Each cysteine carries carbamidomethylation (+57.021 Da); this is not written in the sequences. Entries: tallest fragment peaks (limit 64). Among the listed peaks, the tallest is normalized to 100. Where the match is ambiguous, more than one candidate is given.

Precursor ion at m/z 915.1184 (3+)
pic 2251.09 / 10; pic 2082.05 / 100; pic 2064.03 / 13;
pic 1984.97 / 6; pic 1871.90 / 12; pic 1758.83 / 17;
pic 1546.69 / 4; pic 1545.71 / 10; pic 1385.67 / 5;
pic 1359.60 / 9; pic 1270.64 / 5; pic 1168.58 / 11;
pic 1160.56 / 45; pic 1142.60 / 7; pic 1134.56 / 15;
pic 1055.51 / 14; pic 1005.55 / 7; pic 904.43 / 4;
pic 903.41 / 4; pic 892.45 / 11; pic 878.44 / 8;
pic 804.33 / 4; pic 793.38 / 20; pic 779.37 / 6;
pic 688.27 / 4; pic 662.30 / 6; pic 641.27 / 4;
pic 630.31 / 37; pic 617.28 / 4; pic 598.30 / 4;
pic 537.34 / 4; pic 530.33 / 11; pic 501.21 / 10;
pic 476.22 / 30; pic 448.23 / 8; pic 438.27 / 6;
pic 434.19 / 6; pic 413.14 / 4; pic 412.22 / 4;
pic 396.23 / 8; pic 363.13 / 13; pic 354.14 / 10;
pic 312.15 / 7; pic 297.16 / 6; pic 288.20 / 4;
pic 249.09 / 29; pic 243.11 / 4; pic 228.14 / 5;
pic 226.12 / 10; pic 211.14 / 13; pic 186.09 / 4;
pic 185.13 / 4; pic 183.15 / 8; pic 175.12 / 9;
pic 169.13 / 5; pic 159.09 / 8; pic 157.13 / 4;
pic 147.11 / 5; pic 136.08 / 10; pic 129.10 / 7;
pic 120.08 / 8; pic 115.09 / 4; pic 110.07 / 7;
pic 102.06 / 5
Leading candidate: M(+15.99)TNLWPLINVCDQHNFVDELIR
Confidence in the match: 99%
Modifications: oxidation on M1 | Chemical formula: C121H187N33O36S2 | Calculated monoisotopic mass: 2742.3258 Da | Cleavages seen: 15 of 21 | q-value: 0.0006 | Protein: Clathrin heavy chain (Tb10.70.0830, Q38B01) | Protein positions: 783-804 | Taxon: Trypanosoma brucei | Observed mass: 2742.333 Da | Stretches of unproven order: M1-T2, N9-V10, N15-D18, E19-L20
Peak assignments: 102.06 [Imm-E], 110.07 [Imm-H], 120.08 [Imm-F], 159.09 [Imm-W], 175.12 [y1], 183.15 [int(PL-CO)], 211.14 [int(PL)], 228.14 [int(NL)], 249.09 [b2], 288.20 [y2], 363.13 [b3], 412.22 [b4-CH4SO], 438.27 [int(PLIN)], 448.23 [a4], 476.22 [b4], 530.33 [y4], 537.34 [int(PLINV)], 598.30 [b5-CH4SO], 662.30 [b5], 1005.55 [y8], 1134.56 [y18++], 1142.60 [y9], 1270.64 [y10], 1385.67 [y11], 1545.71 [y12], 1758.83 [y14], 1871.90 [y15], 1984.97 [y16], 2064.03 [y17-H2O], 2082.05 [y17], 2251.09 [y18-NH3]

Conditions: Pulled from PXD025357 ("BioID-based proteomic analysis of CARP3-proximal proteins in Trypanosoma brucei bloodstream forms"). Source organism: Trypanosoma brucei. Sample details: material: cells; time: bloodstream form. The protein sample was treated with trypsin for digestion. Source instrument: Q Exactive. Peaks come from MaxQuant's processed lists, in which most multiply charged fragments are given as 1+.